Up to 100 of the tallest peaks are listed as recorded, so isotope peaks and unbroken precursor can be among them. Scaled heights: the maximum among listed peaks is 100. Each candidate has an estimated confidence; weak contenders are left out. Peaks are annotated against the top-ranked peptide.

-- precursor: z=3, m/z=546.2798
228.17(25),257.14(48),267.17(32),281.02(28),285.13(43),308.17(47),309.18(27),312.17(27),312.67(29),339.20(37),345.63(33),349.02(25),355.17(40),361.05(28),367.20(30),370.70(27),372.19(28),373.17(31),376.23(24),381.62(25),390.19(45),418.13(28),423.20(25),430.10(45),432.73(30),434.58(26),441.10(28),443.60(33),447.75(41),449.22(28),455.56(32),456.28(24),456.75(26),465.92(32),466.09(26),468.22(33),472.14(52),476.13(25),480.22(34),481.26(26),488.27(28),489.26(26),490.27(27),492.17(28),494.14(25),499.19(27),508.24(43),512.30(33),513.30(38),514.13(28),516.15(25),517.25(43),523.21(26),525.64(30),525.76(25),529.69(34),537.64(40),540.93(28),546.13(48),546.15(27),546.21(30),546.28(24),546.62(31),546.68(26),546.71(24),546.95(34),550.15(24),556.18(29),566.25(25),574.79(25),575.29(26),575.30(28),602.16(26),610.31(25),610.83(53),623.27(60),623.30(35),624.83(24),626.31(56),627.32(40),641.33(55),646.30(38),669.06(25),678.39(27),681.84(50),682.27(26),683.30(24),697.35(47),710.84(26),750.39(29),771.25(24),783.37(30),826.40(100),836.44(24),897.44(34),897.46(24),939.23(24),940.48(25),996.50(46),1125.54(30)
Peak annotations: 257.14 is a2 | 285.13 is b2 | 308.17 is internal-AHV | 312.17 is b5-H2O²⁺ | 370.70 is b6²⁺ | 372.19 is y3-H2O | 373.17 is y3-NH3 | 390.19 is y3 | 423.20 is internal-AHVD | 449.22 is y8²⁺ | 456.28 is internal-VKEV | 480.22 is internal-HVDQ | 489.26 is y4 | 512.30 is b4 | 546.28 is prec³⁺ | 546.62 is prec³⁺ 13C | 546.95 is prec³⁺ 13C2 | 574.79 is b10²⁺ | 575.30 is b10²⁺ 13C | 626.31 is y5 | 641.33 is b5 | 681.84 is b12²⁺ | 697.35 is y6 | 750.39 is y13²⁺ | 826.40 is y7 | 897.44 is y8 | 940.48 is b8 | 996.50 is y9 | 1125.54 is y10
Matches:
1) HFVKEVAEAHVDQK 0.99
Mods: none; Chemical formula: C73H113N21O22; Monoisotopic mass: 1635.8369 Da; Precursor error: -11.8 ppm; Backbone bonds with an ion: 11 of 13; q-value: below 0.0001; Order not fixed by the main ion series: V3-K4, Q13-K14

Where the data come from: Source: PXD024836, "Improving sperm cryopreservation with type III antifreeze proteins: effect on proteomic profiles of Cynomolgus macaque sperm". Proteins were digested with trypsin. Instrument: timsTOF Pro.